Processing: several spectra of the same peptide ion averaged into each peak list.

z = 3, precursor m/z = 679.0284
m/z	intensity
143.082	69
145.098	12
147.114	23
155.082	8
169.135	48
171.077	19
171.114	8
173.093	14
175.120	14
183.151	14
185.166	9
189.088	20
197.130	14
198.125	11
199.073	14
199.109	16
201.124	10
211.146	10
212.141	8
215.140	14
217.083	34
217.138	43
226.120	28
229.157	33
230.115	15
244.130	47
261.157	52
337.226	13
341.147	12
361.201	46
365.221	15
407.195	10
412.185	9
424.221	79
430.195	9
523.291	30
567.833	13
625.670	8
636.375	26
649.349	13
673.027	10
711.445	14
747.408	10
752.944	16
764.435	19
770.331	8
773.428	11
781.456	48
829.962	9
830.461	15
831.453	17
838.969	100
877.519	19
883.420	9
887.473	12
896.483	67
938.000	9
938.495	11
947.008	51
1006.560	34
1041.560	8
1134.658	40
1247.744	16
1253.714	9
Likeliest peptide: AATDN(deam)GGSLIKELQLVYNK
Confidence: very strong, 99%
Source protein: ATP synthase gamma chain (atpG, P0ABA6)
Protein positions: 249-267
Labelled peaks: y1 = 147.114 | y2 = 261.157 | y3 = 424.221 | y4 = 523.291 | y5 = 636.375 | y6 = 764.435 | y7 = 877.519 | y8 = 1006.560 | y9 = 1134.658 | y9^2 = 567.833 | y10 = 1247.744 | y13^2 = 752.944 | y14^2 = 781.456 | y15^2 = 838.969 | y16^2 = 896.483 | y17^2 = 947.008 | b2 = 143.082 | b3 = 244.130 | y3-17 = 407.195 | y6-17 = 747.408 | y15-18^2 = 829.962 | y15-17^2 = 830.461 | y16-18^2 = 887.473 | y17-18^2 = 938.000 | y17-17^2 = 938.495 | b3-18 = 226.120 | b4-18 = 341.147 | b9-18 = 770.331 | b10-18 = 883.420 | p-18^3 = 673.027 | internal AT-28 = 145.098 | internal AT-18 = 155.082 | internal AT = 173.093 | internal TD-28 = 189.088 | internal TD-18 = 199.073 | internal SL = 201.124 | internal TD = 217.083

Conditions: The sample under study is from Escherichia coli. Frag. method: HCD.